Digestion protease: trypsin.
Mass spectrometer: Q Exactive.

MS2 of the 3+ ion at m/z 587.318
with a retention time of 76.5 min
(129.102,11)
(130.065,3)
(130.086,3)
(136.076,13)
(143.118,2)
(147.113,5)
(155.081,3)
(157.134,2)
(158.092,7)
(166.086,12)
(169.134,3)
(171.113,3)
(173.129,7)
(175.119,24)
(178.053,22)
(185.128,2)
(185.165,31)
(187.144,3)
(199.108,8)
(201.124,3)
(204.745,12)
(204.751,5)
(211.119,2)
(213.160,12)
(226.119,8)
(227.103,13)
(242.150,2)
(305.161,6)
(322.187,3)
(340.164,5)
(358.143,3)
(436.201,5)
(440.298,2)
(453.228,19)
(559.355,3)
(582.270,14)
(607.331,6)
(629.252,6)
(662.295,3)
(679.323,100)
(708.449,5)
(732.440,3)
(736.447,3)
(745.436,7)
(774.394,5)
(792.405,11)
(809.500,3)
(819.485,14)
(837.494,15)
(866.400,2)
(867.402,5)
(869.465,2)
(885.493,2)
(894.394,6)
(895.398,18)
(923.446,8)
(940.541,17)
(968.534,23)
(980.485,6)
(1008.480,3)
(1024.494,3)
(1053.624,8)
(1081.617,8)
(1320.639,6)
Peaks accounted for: 175.119 = y1 +R; 322.187 = y2 +F; 453.228 = y3 +M; 582.270 = y4 +E; 679.323 = y5 +P; 340.164 = y5^2; 792.405 = y6 +L; 923.446 = y7 +M; 1024.494 = y8 +T; 1320.639 = y11 +PQA; 774.394 = y13^2 +AR; 213.160 = b2 +VL; 440.298 = b4 +AR; 736.447 = b7 +PQA; 837.494 = b8 +T; 968.534 = b9 +M; 1081.617 = b10 +L; 158.092 = y1-NH3; 305.161 = y2-NH3; 436.201 = y3-NH3; 662.295 = y5-NH3; 819.485 = b8-H2O; 185.165 = a2; 708.449 = a7; 809.500 = a8; 940.541 = a9; 1053.624 = a10; 157.134 = int LA-CO; 185.128 = int LA; 199.108 = int PE-CO; 226.119 = int PQ; 227.103 = int PE; 358.143 = int PEM
Suggested sequence: VLARPQATMLPEMFR
Assignment confidence: 0.99
Bonds covered: 10 of 14 | Neutral mass: 1758.932 Da | Order not fixed by the main ion series: V1-L2, A3-R4, P5-A7